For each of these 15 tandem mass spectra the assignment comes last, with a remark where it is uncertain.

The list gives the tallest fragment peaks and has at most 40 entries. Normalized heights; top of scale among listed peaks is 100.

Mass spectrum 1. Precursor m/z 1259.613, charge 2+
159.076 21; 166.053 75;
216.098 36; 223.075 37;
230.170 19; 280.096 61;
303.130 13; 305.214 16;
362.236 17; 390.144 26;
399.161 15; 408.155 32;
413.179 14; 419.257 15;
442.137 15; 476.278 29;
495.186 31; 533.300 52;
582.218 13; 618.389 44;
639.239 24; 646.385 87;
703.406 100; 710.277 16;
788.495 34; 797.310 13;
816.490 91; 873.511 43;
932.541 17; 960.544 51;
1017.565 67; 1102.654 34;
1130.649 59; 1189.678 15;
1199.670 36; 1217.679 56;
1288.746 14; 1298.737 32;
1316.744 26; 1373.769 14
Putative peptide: [TMTpro]-GGGGLGLGSGLSVGGSGFSAGSSQGGM[Oxidation]
Match confidence: firm
Monoisotopic mass: 2517.2090 Da
Share of listed intensity explained: 94%
Source protein: Keratin, type II cytoskeletal 5 (Krt5, Q922U2)
Measured neutral mass: 2517.211 Da
Peaks accounted for: 703.406 is b6; 816.490 is b7; 646.385 is b5; 166.053 is y1; 1017.565 is b10; 280.096 is y3; 1130.649 is b11; 1217.679 is b12; 533.300 is b4; 960.544 is b9; 618.389 is a5; 873.511 is b8; 223.075 is y2; 216.098 is y3-CH4SO; 1199.670 is b12-H2O; 1102.654 is a11; 788.495 is a7; 408.155 is y4; 1298.737 is b13-H2O; 495.186 is y5; 476.278 is b3; 1316.744 is b13; 390.144 is y4-H2O; 639.239 is y7; 159.076 is y2-CH4SO; 362.236 is b1; 305.214 is cleaved tag; 710.277 is y8; 419.257 is b2; 1189.678 is a12; 1373.769 is b14; 1288.746 is a13; 797.310 is y9; 303.130 is int. SSQ; 582.218 is y6

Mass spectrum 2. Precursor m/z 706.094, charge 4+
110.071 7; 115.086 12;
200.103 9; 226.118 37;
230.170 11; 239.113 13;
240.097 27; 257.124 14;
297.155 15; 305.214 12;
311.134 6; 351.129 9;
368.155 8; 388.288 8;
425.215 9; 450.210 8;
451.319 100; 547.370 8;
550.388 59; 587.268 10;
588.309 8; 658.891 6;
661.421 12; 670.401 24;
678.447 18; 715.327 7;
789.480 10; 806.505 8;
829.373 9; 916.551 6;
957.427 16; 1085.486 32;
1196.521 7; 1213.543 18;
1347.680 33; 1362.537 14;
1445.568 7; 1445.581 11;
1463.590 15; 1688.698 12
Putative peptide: PSHQHQNQQQC[+45.9877]TPQAQQQQVK[+304.2071]
Match confidence: good
Source protein: Small proline-rich protein 4 (Sprr4, Q8CGN8)
Measured neutral mass: 2820.347 Da
Peaks accounted for: 451.319 is y1; 550.388 is y2; 226.118 is int. PQ; 1085.486 is b9; 1213.543 is b10; 678.447 is y3; 957.427 is b8; 1463.590 is b12; 297.155 is int. PQA; 1362.537 is b11; 257.124 is int. QQ; 239.113 is b6+++; 1688.698 is b14; 661.421 is y3-NH3; 305.214 is cleaved tag; 1445.581 is b12-H2O; 587.268 is b5; 789.480 is y4-NH3; 425.215 is int. PQAQ; 829.373 is b7; 200.103 is int. QA; 806.505 is y4; 450.210 is b4; 110.071 is H immonium; 715.327 is b6; 1196.521 is b10-NH3

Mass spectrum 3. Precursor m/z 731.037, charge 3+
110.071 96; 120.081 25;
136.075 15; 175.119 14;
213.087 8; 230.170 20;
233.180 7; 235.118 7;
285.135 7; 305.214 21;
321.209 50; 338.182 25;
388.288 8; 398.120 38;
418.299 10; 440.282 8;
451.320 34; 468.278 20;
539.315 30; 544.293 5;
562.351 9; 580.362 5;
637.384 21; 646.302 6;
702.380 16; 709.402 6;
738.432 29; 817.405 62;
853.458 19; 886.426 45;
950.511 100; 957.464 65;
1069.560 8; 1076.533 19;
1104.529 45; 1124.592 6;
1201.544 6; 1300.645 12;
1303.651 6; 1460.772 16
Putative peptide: [TMTpro]-YAYDS[Dehydrated]AFHPDTGEK[TMTpro]
Match confidence: good
Monoisotopic mass: 2190.0879 Da
Share of listed intensity explained: 76%
Source protein: Sideroflexin-1 (Sfxn1, Q99JR1)
Measured neutral mass: 2190.089 Da
Peaks accounted for: 950.511 is y6; 110.071 is H immonium; 957.464 is b6; 817.405 is b4; 886.426 is b5; 1104.529 is b7; 451.320 is y1; 539.315 is b2; 738.432 is y4; 120.081 is F immonium; 305.214 is cleaved tag; 637.384 is y3; 468.278 is b1; 853.458 is y5; 1076.533 is a7; 702.380 is b3; 136.075 is Y immonium; 562.351 is y2-H2O; 440.282 is a1; 1069.560 is y7-H2O; 213.087 is int. PD; 285.135 is int. FH; 235.118 is int. HP; 580.362 is y2; 544.293 is y7++

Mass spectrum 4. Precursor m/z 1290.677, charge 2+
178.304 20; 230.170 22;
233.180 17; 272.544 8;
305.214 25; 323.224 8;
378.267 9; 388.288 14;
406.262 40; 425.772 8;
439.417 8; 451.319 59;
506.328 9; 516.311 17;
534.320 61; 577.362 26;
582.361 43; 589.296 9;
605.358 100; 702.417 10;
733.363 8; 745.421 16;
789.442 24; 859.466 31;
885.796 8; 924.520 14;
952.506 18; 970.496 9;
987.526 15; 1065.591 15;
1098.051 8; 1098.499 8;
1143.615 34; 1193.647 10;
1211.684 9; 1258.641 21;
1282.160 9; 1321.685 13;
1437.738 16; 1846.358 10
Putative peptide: [TMTpro]-TQAPSYLQQN[Deamidated]GVQNYMK[TMTpro] as its M+1 isotope
Match confidence: good
Monoisotopic mass: 2578.3347 Da
Share of listed intensity explained: 74%
Source protein: Cullin-5 (Cul5, Q9D5V5)
Measured neutral mass: 2579.339 Da (M+1 peak)
Peaks accounted for: 605.358 is b3; 534.320 is b2; 451.319 is y1; 582.361 is y2; 406.262 is b1; 1143.615 is y7; 859.466 is y4; 577.362 is a3; 305.214 is cleaved tag; 789.442 is b5; 1258.641 is y8; 952.506 is b6; 516.311 is b2-H2O; 745.421 is y3; 1065.591 is b7; 987.526 is y5; 1193.647 is b8; 702.417 is b4; 970.496 is y5-NH3; 378.267 is a1; 589.296 is int. PSYLQ; 506.328 is a2

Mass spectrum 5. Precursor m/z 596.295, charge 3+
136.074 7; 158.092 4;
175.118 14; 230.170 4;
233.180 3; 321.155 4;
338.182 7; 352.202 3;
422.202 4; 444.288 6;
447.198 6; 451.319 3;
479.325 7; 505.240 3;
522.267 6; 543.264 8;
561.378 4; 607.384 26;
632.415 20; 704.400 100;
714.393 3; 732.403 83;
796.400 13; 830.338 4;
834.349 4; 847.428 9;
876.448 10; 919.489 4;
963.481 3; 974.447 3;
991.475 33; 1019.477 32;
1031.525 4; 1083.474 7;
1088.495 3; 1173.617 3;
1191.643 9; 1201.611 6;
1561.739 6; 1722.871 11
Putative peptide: [TMTpro]-RQN[Deamidated]GDDPLM[Oxidation]TYR
Match confidence: good
Could also be: [TMTpro]-RQN[Deamidated]GDDP[Oxidation]LMTYR, speculative
Monoisotopic mass: 1785.8640 Da
Share of listed intensity explained: 72%
Source protein: Prelamin-A/C (Lmna, P48678)
Measured neutral mass: 1785.863 Da
Peaks accounted for for the leading candidate: 704.400 is b3; 732.403 is y6-CH4SO; 991.475 is b6; 1019.477 is y9-CH4SO; 175.118 is y1; 796.400 is y6; 876.448 is b5; 847.428 is y7-CH4SO; 136.074 is Y immonium; 338.182 is y2; 1083.474 is y9; 1201.611 is b8; 522.267 is y4-CH4SO; 321.155 is y2-NH3; 561.378 is a2; 422.202 is y3-NH3; 158.092 is y1-NH3; 963.481 is a6; 974.447 is b6-NH3; 1173.617 is a8

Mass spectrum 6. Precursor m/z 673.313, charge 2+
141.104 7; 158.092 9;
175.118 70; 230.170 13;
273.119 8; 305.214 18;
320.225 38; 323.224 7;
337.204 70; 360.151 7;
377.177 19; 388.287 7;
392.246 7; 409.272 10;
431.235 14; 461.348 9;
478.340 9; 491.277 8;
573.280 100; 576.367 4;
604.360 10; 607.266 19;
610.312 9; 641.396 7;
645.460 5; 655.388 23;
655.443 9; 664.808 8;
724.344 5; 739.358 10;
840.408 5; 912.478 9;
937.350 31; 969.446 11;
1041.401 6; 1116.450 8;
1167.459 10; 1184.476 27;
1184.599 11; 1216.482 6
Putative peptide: [TMTpro]-SW[Dioxidation]ETESDR
Match confidence: good
Monoisotopic mass: 1344.6118 Da
Share of listed intensity explained: 34%
Source protein: Ubiquitin carboxyl-terminal hydrolase 24 (Usp24, B1AY13)
Measured neutral mass: 1344.611 Da
Peaks accounted for: 175.118 is y1; 937.350 is y7-NH3; 377.177 is y3; 607.266 is y5; 305.214 is cleaved tag; 969.446 is b5; 739.358 is b3; 158.092 is y1-NH3; 610.312 is b2; 273.119 is y2-NH3; 360.151 is y3-NH3; 392.246 is b1; 840.408 is b4

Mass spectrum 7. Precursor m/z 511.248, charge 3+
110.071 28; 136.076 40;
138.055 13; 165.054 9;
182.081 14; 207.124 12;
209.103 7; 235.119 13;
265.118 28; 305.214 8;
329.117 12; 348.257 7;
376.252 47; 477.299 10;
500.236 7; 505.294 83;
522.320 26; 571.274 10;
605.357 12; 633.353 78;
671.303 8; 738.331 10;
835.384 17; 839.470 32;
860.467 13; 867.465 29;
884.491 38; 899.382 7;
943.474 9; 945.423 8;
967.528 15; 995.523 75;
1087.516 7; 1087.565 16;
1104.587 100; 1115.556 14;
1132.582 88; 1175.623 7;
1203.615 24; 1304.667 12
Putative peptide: [TMTpro]-AEQPHQHAM[Oxidation]Y
Match confidence: firm
Monoisotopic mass: 1530.7210 Da
Share of listed intensity explained: 84%
Source protein: Insulin-degrading enzyme (Ide, Q9JHR7)
Measured neutral mass: 1530.722 Da
Peaks accounted for: 1104.587 is a7; 1132.582 is b7; 505.294 is b2; 633.353 is b3; 995.523 is b6; 376.252 is b1; 136.076 is Y immonium; 839.470 is a5; 867.465 is b5; 110.071 is H immonium; 265.118 is y2-CH4SO; 1203.615 is b8; 835.384 is y7-CH4SO; 967.528 is a6; 1115.556 is b7-NH3; 182.081 is y1; 235.119 is int. PH; 207.124 is int. PH-CO; 605.357 is a3; 329.117 is y2; 571.274 is int. PHQHA; 738.331 is y6-CH4SO; 477.299 is a2; 305.214 is cleaved tag; 348.257 is a1; 209.103 is int. HA; 899.382 is y7; 500.236 is int. PHQH; 1175.623 is a8

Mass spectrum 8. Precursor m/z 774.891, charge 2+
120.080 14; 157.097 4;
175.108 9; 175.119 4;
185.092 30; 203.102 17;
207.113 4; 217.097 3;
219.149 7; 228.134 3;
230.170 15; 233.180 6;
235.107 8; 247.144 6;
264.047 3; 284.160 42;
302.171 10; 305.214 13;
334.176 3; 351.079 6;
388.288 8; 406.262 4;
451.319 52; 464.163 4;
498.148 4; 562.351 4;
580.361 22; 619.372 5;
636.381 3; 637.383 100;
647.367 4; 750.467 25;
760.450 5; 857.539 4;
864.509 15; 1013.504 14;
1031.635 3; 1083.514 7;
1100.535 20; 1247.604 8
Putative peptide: TTVFSC[+45.9877]NLGEK[+304.2071]
Match confidence: good
Source protein: Fatty acid-binding protein 5 (Fabp5, Q05816)
Measured neutral mass: 1547.767 Da
Peaks accounted for: 637.383 is y3; 451.319 is y1; 284.160 is b3-H2O; 185.092 is b2-H2O; 750.467 is y4; 580.361 is y2; 1100.535 is y7; 203.102 is b2; 864.509 is y5; 120.080 is F immonium; 1013.504 is y6; 305.214 is cleaved tag; 302.171 is b3; 175.108 is a2; 235.107 is int. FS; 1247.604 is y8; 219.149 is int. VF-CO; 1083.514 is y7-NH3; 247.144 is int. VF; 351.079 is int. SC[+45.9877]N; 619.372 is y3-H2O; 498.148 is int. FSC[+45.9877]N; 207.113 is int. FS-CO; 464.163 is int. SC[+45.9877]NL; 562.351 is y2-H2O; 334.176 is int. VFS; 264.047 is int. C[+45.9877]N; 217.097 is int. FS-H2O; 228.134 is int. NL

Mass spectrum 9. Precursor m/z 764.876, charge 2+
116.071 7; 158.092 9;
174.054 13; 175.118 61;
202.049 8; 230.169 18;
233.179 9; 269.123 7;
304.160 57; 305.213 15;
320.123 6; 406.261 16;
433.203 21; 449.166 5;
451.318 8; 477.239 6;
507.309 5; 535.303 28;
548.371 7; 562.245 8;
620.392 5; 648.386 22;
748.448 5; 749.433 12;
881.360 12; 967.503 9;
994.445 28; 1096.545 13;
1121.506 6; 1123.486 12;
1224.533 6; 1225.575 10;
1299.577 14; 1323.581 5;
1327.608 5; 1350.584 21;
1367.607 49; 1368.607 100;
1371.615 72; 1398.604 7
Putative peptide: [TMTpro]-TELTW[Dioxidation]EEER
Match confidence: good
Monoisotopic mass: 1527.7378 Da
Share of listed intensity explained: 49%
Source protein: Small ribosomal subunit protein mS27 (Mrps27, Q8BK72)
Measured neutral mass: 1527.737 Da
Peaks accounted for: 175.118 is y1; 304.160 is y2; 535.303 is b2; 994.445 is y7; 648.386 is b3; 433.203 is y3; 406.261 is b1; 305.213 is cleaved tag; 1096.545 is b6; 1123.486 is y8; 749.433 is b4; 881.360 is y6; 1225.575 is b7; 967.503 is b5; 158.092 is y1-NH3; 562.245 is y4; 320.123 is int. TW[Dioxidation]; 449.166 is int. TW[Dioxidation]E; 620.392 is a3; 507.309 is a2

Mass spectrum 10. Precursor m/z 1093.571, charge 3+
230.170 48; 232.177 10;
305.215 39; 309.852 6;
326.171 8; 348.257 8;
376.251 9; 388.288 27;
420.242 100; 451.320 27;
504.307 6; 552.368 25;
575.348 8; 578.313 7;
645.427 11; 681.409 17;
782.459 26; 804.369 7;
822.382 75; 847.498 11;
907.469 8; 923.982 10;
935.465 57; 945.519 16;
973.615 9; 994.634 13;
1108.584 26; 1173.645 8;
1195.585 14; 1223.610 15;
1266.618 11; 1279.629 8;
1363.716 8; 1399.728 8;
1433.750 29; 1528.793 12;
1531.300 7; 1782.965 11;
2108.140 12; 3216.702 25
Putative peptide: [TMTpro]-N[Deamidated]GTEDLPYAM[Oxidation]K[TMTpro]PIDYYTETK[TMTpro]
Match confidence: firm
Monoisotopic mass: 3277.6886 Da
Share of listed intensity explained: 65%
Source protein: Sterol-4-alpha-carboxylate 3-dehydrogenase, decarboxylating (Nsdhl, Q9R1J0)
Measured neutral mass: 3277.691 Da
Peaks accounted for: 420.242 is b1; 822.382 is b5; 935.465 is b6; 305.215 is cleaved tag; 1433.750 is y9; 451.320 is y1; 1108.584 is y6; 782.459 is y4; 552.368 is y2; 681.409 is y3; 945.519 is y5; 1223.610 is y7; 1195.585 is b8; 1266.618 is b9; 907.469 is a6; 326.171 is int. DLP; 804.369 is b5-H2O; 578.313 is b3

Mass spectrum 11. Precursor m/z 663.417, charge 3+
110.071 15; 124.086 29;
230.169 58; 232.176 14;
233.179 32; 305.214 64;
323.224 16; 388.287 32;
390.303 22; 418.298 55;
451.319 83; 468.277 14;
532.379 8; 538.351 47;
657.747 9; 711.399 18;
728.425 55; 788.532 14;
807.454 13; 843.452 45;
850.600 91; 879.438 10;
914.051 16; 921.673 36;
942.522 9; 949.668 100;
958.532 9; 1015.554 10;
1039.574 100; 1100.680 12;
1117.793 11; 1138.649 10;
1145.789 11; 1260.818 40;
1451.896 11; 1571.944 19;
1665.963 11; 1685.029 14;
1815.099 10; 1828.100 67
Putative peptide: [TMTpro]-IK[TMTpro]VPVDW[Trp->Kynurenin]SK[TMTpro]
Match confidence: good
Monoisotopic mass: 1987.2288 Da
Share of listed intensity explained: 66%
Source protein: Plastin-3 (Pls3, Q99K51)
Measured neutral mass: 1987.229 Da
Peaks accounted for: 1039.574 is y6; 949.668 is b3; 850.600 is b2; 451.319 is y1; 305.214 is cleaved tag; 418.298 is b1; 728.425 is y3; 538.351 is y2; 843.452 is y4; 1260.818 is b6; 921.673 is a3; 390.303 is a1; 711.399 is y3-NH3; 1117.793 is a5; 1145.789 is b5; 1138.649 is y7; 942.522 is y5; 657.747 is p-NH3+++; 532.379 is int. K[TMTpro]V

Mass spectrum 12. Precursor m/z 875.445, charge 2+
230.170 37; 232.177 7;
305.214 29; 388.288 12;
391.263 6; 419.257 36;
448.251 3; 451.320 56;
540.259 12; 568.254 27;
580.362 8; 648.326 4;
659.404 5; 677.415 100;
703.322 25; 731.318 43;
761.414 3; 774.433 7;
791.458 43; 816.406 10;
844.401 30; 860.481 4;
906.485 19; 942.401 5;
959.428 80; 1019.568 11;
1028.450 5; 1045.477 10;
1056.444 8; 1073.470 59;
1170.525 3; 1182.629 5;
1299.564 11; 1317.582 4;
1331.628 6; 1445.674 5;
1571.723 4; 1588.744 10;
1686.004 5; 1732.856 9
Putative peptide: [+304.2071]-NC[+45.9877]YLDNPEK[+304.2071]
Match confidence: good
Source protein: Acyl-coenzyme A synthetase ACSM5, mitochondrial (Acsm5, Q8BGA8)
Measured neutral mass: 1748.875 Da
Peaks accounted for: 677.415 is y3; 959.428 is b5; 1073.470 is b6; 451.320 is y1; 791.458 is y4; 731.318 is b3; 419.257 is b1; 844.401 is b4; 305.214 is cleaved tag; 568.254 is b2; 703.322 is a3; 906.485 is y5; 540.259 is a2; 1019.568 is y6; 1299.564 is b8; 1045.477 is a6; 816.406 is a4; 1056.444 is b6-NH3; 580.362 is y2; 774.433 is y4-NH3; 391.263 is a1; 1331.628 is y8; 1182.629 is y7; 942.401 is b5-NH3; 659.404 is y3-H2O; 1170.525 is b7

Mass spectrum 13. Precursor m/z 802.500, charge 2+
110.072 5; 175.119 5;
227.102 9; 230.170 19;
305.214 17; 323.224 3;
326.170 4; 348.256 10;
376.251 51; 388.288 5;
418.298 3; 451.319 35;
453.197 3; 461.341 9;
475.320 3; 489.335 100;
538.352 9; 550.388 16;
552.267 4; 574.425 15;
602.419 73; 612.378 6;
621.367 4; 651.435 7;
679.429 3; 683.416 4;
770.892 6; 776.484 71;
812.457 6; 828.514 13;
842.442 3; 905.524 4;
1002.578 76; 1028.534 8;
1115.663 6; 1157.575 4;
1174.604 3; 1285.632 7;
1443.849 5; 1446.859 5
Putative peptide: [TMTpro]-ALIPEPEVK[TMTpro]
Match confidence: firm
Monoisotopic mass: 1602.9842 Da
Share of listed intensity explained: 81%
Source protein: Peptidyl-prolyl cis-trans isomerase FKBP14 (Fkbp14, P59024)
Measured neutral mass: 1602.985 Da
Peaks accounted for: 489.335 is b2; 1002.578 is y6; 602.419 is b3; 776.484 is y4; 376.251 is b1; 451.319 is y1; 305.214 is cleaved tag; 550.388 is y2; 574.425 is a3; 828.514 is b5; 348.256 is a1; 461.341 is a2; 227.102 is int. PE; 1115.663 is y7; 326.170 is int. PEV; 552.267 is int. PEPEV; 905.524 is y5; 679.429 is y3; 453.197 is int. PEPE

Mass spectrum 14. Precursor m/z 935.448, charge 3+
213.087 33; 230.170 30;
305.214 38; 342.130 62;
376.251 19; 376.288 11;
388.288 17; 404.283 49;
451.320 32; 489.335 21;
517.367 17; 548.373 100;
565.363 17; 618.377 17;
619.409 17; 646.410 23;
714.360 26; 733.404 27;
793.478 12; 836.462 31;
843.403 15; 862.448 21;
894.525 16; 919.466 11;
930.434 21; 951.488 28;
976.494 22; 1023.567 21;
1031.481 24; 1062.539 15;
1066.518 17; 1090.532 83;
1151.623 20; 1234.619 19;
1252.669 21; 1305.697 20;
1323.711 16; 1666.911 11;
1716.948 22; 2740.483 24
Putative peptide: [+304.2071]-AIEDEGGNPDEIEVTSEC[+45.9877]NK[+304.2071] as its M+1 isotope
Match confidence: good
Source protein: Scaffold attachment factor B1 (Safb, D3YXK2)
Measured neutral mass: 2803.322 Da (M+1 peak)
Peaks accounted for: 1090.532 is b8; 342.130 is int. PDE; 305.214 is cleaved tag; 451.320 is y1; 733.404 is b4; 714.360 is y3; 1031.481 is y6; 976.494 is b7; 489.335 is b2; 862.448 is b5; 930.434 is y5; 376.251 is b1; 565.363 is y2; 618.377 is b3; 1062.539 is a8; 843.403 is y4; 919.466 is b6

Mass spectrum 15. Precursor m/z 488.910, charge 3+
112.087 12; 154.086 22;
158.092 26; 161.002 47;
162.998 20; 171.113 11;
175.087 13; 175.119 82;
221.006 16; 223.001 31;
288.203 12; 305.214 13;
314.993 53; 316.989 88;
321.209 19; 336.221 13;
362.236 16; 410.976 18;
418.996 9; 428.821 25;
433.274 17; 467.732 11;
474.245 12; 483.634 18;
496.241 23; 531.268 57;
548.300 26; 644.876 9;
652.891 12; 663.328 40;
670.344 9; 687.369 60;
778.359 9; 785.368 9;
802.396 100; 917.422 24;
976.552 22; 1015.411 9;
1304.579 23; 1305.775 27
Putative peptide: [TMTpro]-GADDDRGPW[Oxidation]R
Match confidence: tentative
Could also be: [TMTpro]-GADDDRGP[Oxidation]WR, speculative
Measured neutral mass: 1463.708 Da
Peaks accounted for for the leading candidate: 802.396 is y6; 175.119 is y1; 687.369 is y5; 531.268 is y4; 663.328 is b4; 158.092 is y1-NH3; 548.300 is b3; 917.422 is y7; 496.241 is b7++; 433.274 is b2; 362.236 is b1; 305.214 is cleaved tag; 474.245 is y3; 112.087 is R-NH3 immonium; 467.732 is b6++; 670.344 is y5-NH3; 785.368 is y6-NH3; 778.359 is b5

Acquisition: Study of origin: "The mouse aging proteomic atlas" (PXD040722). The sample was prepared from Mus musculus. Proteolytic enzyme: trypsin. The mass spectrometer was Orbitrap Fusion Lumos.